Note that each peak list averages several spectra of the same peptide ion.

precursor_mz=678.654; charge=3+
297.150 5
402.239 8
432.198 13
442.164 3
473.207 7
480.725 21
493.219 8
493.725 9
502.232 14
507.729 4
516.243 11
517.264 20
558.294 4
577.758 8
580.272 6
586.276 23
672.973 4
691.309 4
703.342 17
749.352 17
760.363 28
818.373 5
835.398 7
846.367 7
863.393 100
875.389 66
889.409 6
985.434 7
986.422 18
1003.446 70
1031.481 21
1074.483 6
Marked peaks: y3+ at 402.24, y4+ at 517.26, y5+ at 703.34, y6+ at 760.36, y7+ at 875.39, y8+ at 1003.45, y9+ at 1074.48, b4+ at 473.21, b6+ at 749.35, b7+ at 863.39, b7++ at 432.20, b8++ at 480.73, b9+ at 1031.48, b9++ at 516.24, b10++ at 580.27, y8-H2O+ at 985.43, y8-NH3+ at 986.42, y8-H2O++ at 493.22, y10-NH3++ at 577.76, b7-NH3+ at 846.37, b9-NH3++ at 507.73, a7+ at 835.40, precursor-NH3+++ at 672.97, internal PAQ at 297.15, y8-H2O++ M+1 at 493.73
Matches:
1. ATYHLYNPAQN[Deamidated]GWDLNR, 99%
Mods: deamidation on N11 | Theoretical neutral mass: 2032.9391 Da | Backbone bonds with an ion: 10 of 16 | Order not shown by the fragments: A1-H4, L5-Y6, L15-R17

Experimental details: The sample under study is from Zea mays. Fragmentation technique: CID.